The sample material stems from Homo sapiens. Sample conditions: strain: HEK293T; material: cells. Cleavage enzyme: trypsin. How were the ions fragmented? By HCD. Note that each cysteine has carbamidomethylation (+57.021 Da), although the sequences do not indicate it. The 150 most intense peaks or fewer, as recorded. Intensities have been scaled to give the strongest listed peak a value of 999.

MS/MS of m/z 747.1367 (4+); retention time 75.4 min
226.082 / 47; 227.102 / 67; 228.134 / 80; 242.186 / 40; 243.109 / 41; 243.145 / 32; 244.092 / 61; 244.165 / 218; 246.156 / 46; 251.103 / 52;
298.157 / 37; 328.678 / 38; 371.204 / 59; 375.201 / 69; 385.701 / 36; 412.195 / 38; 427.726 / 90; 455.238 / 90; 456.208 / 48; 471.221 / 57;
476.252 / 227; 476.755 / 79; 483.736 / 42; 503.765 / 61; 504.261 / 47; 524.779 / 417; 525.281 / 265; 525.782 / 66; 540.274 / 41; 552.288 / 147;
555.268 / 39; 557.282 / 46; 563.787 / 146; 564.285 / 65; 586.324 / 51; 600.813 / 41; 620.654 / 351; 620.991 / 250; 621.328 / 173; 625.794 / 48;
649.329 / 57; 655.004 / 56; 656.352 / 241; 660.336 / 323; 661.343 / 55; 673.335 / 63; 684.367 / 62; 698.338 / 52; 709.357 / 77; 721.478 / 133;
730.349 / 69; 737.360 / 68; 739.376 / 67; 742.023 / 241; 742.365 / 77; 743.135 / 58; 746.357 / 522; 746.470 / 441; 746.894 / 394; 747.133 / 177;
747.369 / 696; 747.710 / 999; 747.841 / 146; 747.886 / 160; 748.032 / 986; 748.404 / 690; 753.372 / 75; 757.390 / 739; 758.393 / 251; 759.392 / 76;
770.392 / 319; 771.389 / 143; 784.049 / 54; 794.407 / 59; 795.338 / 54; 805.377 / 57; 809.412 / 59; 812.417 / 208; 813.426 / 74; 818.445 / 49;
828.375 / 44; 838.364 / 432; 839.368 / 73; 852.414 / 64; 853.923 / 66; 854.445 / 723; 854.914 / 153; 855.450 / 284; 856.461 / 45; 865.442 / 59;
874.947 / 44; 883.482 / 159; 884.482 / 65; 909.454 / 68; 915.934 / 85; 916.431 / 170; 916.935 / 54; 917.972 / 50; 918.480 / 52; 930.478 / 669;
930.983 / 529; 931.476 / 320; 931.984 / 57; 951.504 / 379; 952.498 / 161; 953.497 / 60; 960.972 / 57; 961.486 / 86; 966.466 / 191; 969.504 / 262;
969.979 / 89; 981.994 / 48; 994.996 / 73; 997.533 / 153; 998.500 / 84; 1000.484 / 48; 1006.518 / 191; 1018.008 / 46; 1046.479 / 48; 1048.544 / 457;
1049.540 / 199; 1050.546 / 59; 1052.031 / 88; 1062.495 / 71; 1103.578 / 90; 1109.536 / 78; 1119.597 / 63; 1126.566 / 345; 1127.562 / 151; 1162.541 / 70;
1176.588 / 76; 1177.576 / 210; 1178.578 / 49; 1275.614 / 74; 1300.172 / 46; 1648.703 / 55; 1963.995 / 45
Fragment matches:
- 244.17: y2 +PK
- 375.20: y3 +M
- 660.34: y6 +PTS
- 757.39: y7 +P
- 854.45: y8 +P
- 427.73: y8++
- 951.50: y9 +P
- 476.25: y9++
- 1048.54: y10 +P
- 524.78: y10++
- 1119.60: y11 +A
- 930.48: y17++
- 620.65: y17+++
- 995.00: y18++ +E
- 1052.03: y19++ +N
- 739.38: y20+++ +L
- 243.15: b2 +KN
- 371.20: b3 +Q
- 557.28: b4 +W
- 656.35: b5 +V
- 328.68: b5++
- 770.39: b6 +N
- 385.70: b6++
- 883.48: b7 +L
- 997.53: b8 +N
- 1126.57: b9 +E
- 563.79: b9++
- 969.50: b16++
- 1018.01: b17++ +P
- 753.37: b6-NH3
- 1109.54: b9-NH3
- 555.27: b9-NH3++
- 960.97: b16-NH3++
- 747.13: prec++++
- 226.08: int(NE-H2O)
- 227.10: int(EP)
- 228.13: int(NL)
- 243.11: int(NQ)
- 244.09: int(NE)
- 471.22: int(NLNE)
- 476.76: y9++ isotope
- 525.28: y10++ isotope
- 525.78: y10++ 2nd isotope
- 564.29: b9++ isotope
- 620.99: y17+++ isotope
- 621.33: y17+++ 2nd isotope
- 661.34: y6 isotope
- 758.39: y7 isotope
- 759.39: y7 2nd isotope
- 771.39: b6 isotope
- 855.45: y8 isotope
- 856.46: y8 2nd isotope
- 884.48: b7 isotope
- 930.98: y17++ isotope
- 1049.54: y10 isotope
- 1050.55: y10 2nd isotope
- 1127.56: b9 isotope
Shortlist:
* KNQWVNLNEPEEEKKAPPPPPTSMPK [almost certain]
Elemental formula: C133H209N35O41S
Calculated mass: 2984.5066 Da
Mass error: +3.7 ppm
Matched intensity: 48%
Backbone bonds with an ion: 16 of 25
Protein's organism: Homo sapiens
Observed mass: 2984.518 Da
Residues whose order the peaks leave open: K1-N2, P10-K15, P21-S23, P25-K26
Another precursor seems to contribute: DYQDNKADVILKYNADEAR [z=3] - y2 246.16, y7 838.36, y8 966.47, b10 1162.54, b11 1275.61